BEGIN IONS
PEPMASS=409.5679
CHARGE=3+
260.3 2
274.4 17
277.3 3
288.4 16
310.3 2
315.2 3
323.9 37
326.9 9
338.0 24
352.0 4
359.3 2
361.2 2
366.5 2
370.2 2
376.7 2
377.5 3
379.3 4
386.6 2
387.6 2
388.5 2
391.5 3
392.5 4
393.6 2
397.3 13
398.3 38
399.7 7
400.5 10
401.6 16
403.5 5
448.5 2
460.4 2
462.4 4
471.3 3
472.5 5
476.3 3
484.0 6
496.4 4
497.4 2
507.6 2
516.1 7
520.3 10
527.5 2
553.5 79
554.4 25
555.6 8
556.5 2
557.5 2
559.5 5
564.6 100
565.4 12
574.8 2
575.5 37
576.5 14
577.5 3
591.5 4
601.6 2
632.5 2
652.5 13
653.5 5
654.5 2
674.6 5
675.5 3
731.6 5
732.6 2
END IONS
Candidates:
1. VPHQIVGVYSK, 99%
Chemical formula: C57H91N15O15
Matched intensity: 60%
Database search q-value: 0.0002
Neutral mass: 1225.682 Da
Stretches of unproven order: H3-Q4, Y9-K11
Peak annotations:
| m/z | ion |
|---|---|
| 277.3 | y5²⁺ |
| 288.4 | b5²⁺ |
| 326.9 | y6²⁺ |
| 338.0 | b6²⁺ |
| 379.3 | y3-H2O |
| 397.3 | y3 |
| 462.4 | b4 |
| 496.4 | y4 |
| 516.1 | y9²⁺ |
| 553.5 | y5 |
| 554.4 | y5 M+1 |
| 564.6 | y10²⁺ |
| 575.5 | b5 |
| 576.5 | b5 M+1 |
| 652.5 | y6 |
| 653.5 | y6 M+1 |
| 674.6 | b6 |
| 675.5 | b6 M+1 |
| 731.6 | b7 |
| 732.6 | b7 M+1 |

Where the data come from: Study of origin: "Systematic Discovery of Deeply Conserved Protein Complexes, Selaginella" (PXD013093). Species of origin: Selaginella moellendorffii. The sample: run type: fraction series; material: green tissue; extract: native protein extract, size exclusion chromatography; fraction: SEC fraction 23. The digest was prepared with trypsin. MS instrument: Orbitrap Fusion Lumos. Fragment tolerance: 0.5 m/z.